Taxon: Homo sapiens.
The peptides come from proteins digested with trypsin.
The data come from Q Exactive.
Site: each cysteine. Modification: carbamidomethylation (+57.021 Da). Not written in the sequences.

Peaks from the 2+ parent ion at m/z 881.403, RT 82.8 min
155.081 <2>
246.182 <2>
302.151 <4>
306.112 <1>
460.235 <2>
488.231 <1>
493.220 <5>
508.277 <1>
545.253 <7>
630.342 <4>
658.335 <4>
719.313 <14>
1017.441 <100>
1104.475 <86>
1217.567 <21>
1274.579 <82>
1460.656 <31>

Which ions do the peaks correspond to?
493.220 [y4], 719.313 [y6 +PE], 1017.441 [y9 +PSN], 1104.475 [y10 +S], 1217.567 [y11 +L], 1274.579 [y12 +G], 1460.656 [y13 +W], 155.081 [b2 +PG], 302.151 [b3 +F], 488.231 [b4 +W], 545.253 [b5 +G], 658.335 [b6 +L], 460.235 [a4], 630.342 [a6]

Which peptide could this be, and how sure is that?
{"PGFWGLSPSNPEGCTR": 0.99}

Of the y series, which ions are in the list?
y4, y6, y9, y10, y11, y12 and y13.

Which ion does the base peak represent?
m/z 1017.441 is y9: the last 9 residues (PSNPEGCTR), charge 1+.

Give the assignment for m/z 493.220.
Peak at m/z 493.220, assigned y4: the last 4 residues (GCTR), charge 1+.